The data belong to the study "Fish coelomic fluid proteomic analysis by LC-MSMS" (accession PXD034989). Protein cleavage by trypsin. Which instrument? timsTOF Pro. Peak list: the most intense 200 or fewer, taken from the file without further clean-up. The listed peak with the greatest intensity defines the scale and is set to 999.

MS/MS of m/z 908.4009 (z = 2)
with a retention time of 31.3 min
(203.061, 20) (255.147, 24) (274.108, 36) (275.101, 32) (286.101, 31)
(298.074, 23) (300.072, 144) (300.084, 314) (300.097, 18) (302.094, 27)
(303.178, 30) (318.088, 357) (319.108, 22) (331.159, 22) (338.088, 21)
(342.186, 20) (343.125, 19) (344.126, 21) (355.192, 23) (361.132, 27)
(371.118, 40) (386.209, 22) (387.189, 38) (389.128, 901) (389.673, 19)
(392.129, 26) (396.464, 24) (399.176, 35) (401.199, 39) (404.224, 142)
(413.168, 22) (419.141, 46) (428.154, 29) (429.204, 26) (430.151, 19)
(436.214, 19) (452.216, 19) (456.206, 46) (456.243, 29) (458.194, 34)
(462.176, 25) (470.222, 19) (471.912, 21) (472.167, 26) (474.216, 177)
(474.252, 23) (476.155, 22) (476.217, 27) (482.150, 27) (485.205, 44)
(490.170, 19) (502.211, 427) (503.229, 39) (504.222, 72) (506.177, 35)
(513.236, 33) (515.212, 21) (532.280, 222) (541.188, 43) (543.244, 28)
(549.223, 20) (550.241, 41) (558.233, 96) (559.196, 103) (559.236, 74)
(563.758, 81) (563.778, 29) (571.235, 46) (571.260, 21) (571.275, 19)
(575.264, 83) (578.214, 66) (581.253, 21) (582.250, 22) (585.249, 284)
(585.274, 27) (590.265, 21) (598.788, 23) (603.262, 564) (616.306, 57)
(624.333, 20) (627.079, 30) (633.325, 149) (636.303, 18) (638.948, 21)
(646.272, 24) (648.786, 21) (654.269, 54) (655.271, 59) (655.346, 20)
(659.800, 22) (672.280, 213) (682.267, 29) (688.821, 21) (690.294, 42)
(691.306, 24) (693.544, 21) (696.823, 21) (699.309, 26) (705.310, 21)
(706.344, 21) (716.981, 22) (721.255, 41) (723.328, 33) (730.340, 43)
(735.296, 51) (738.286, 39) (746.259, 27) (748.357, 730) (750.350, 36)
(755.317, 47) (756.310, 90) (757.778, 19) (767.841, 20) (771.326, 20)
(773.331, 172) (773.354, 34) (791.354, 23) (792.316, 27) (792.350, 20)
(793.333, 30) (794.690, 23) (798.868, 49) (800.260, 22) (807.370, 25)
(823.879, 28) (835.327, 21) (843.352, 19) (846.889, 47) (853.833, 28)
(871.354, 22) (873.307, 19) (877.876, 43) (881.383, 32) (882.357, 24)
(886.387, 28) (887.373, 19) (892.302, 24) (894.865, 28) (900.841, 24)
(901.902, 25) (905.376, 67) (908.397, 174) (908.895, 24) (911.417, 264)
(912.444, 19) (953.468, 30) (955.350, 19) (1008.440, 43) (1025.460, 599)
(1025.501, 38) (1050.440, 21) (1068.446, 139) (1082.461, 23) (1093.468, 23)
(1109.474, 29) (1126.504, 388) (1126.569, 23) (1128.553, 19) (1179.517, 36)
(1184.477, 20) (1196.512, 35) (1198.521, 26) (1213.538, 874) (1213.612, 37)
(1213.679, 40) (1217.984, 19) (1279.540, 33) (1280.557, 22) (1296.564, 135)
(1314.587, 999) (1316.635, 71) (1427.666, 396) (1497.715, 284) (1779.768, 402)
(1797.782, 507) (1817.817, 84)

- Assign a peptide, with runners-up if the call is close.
  DSDALTSTNYDTQTQR (0.99)

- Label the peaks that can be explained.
  - b3-H2O, 300.084
- y2, 303.178
- b3, 318.088
- int. TQT, 331.159
- a4, 361.132
- b4-H2O, 371.118
- y3-H2O, 386.209
- b4, 389.128
- int. DALT, 401.199
- y3, 404.224
- a5, 474.216
- b5, 502.211
- y8-H2O^2+, 504.222
- y8^2+, 513.236
- y4, 532.280
- y9^2+, 563.758
- a6, 575.264
- b6-H2O, 585.249
- b6, 603.262
- y5-NH3, 616.306
- y5, 633.325
- y11-H2O^2+, 648.786
- b7-H2O, 672.280
- b7, 690.294
- y6-H2O, 730.340
- y6, 748.357
- b8-H2O, 773.331
- y14-NH3^2+, 798.868
- y14^2+, 807.370
- b9-H2O, 887.373
- b9, 905.376
- p^2+, 908.397
- p^2+ iso1, 908.895
- y7, 911.417
- y8-NH3, 1008.440
- y8, 1025.460
- b10-H2O, 1050.440
- b10, 1068.446
- y9-NH3, 1109.474
- y9, 1126.504
- y10-NH3, 1196.512
- y10, 1213.538
- y11-H2O, 1296.564
- y11, 1314.587
- y12, 1427.666